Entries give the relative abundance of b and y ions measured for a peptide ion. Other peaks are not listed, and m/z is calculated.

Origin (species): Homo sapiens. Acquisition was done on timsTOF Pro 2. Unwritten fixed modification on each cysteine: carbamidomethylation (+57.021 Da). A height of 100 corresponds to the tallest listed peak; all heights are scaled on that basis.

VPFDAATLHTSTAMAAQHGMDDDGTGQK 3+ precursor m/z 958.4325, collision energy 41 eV
```
580.7355, 54 y11^2;
601.2980, 35 b6;
605.2889, 46 y6;
644.7648, 100 y12^2;
715.8019, 22 y14^2;
757.8690, 35 b15^2;
815.4298, 24 b8;
961.4044, 65 y19^2;
1019.9773, 41 b20^2;
1023.4048, 29 y10;
1029.9338, 41 y20^2;
1053.5364, 22 b10;
1136.9998, 30 y22^2;
1208.0369, 46 y24^2;
1430.5964, 9 y14
```

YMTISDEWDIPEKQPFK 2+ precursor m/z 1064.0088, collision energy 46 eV
```
391.2340, 55 y3;
519.2925, 74 y4;
596.2748, 37 b5;
840.3444, 27 b7;
873.4829, 100 y7;
986.5670, 43 y8;
1141.4507, 60 b9;
1254.5347, 26 b10;
1287.6732, 30 y10
```

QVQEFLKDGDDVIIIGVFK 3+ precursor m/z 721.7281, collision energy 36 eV
```
294.1812, 56 y2;
450.2711, 65 y4;
485.2354, 41 b4;
563.3552, 100 y5;
580.7828, 76 b10^2;
676.4392, 29 y6;
744.3724, 54 b13^2;
789.5233, 43 y7;
888.5917, 20 y8;
968.5250, 62 y17^2;
1018.0591, 11 y18^2;
1118.6456, 41 y10
```

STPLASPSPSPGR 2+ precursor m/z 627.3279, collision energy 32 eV
```
286.1397, 100 b3;
470.2609, 95 b5;
697.3628, 56 y7;
784.3948, 73 y8;
925.4625, 78 b10
```

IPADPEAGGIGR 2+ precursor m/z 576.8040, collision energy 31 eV
```
397.2082, 68 b4;
459.2674, 85 y5;
756.3999, 100 y8;
871.4268, 64 y9;
942.4639, 52 y10;
1039.5167, 48 y11
```

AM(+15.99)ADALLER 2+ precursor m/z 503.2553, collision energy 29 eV
```
417.2456, 60 y3;
476.1810, 45 b5;
530.3297, 50 y4;
601.3668, 34 y5;
716.3937, 29 y6;
787.4308, 100 y7
```

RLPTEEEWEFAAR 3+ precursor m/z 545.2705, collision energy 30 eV
```
464.2616, 64 y4;
468.2929, 37 b4;
593.3042, 83 y5;
597.3355, 90 b5;
726.3781, 43 b6;
779.3835, 45 y6;
855.4207, 100 b7;
908.4261, 35 y7;
1037.4686, 44 y8;
1041.5000, 54 b8;
1170.5426, 25 b9
```

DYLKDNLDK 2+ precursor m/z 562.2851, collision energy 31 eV
```
262.1397, 100 y2;
279.0975, 58 b2;
392.1816, 94 b3;
604.2937, 56 y5;
732.3887, 7 y6;
749.3464, 66 b6;
845.4727, 44 y7;
977.4575, 85 b8
```

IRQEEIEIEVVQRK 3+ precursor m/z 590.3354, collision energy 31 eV
```
527.2936, 76 b4;
629.4093, 65 y5;
758.4519, 53 y6;
898.4629, 100 b7;
1239.6580, 47 b10
```

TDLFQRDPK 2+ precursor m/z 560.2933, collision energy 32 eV
```
244.1656, 81 y2;
515.2936, 77 y4;
643.3522, 72 y5;
761.3940, 75 b6;
790.4206, 100 y6;
876.4210, 65 b7;
903.5047, 99 y7
```

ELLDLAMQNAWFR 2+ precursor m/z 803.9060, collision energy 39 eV
```
322.1874, 44 y2;
471.2449, 87 b4;
508.2667, 86 y3;
579.3038, 97 y4;
584.3290, 25 b5;
655.3661, 85 b6;
693.3467, 8 y5;
786.4066, 80 b7;
821.4053, 63 y6;
952.4458, 67 y7;
1023.4829, 100 y8;
1099.5452, 35 b10;
1136.5670, 37 y9;
1251.5939, 44 y10
```

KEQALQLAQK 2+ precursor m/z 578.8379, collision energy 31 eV
```
258.1448, 47 b2;
275.1714, 74 y2;
346.2085, 51 y3;
386.2034, 79 b3;
459.2926, 100 y4;
570.3246, 51 b5;
587.3511, 40 y5;
698.3832, 47 b6;
700.4352, 44 y6;
771.4723, 64 y7;
811.4672, 41 b7;
882.5043, 41 b8;
899.5309, 71 y8;
1010.5629, 34 b9;
1028.5735, 52 y9
```

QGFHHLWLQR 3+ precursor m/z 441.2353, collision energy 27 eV
```
303.1775, 69 y2;
416.2616, 92 y3;
426.7456, 83 y6^2;
597.3199, 68 y9^2;
602.3409, 71 y4;
607.2736, 100 b5;
715.4250, 74 y5;
720.3576, 54 b6;
852.4839, 63 y6
```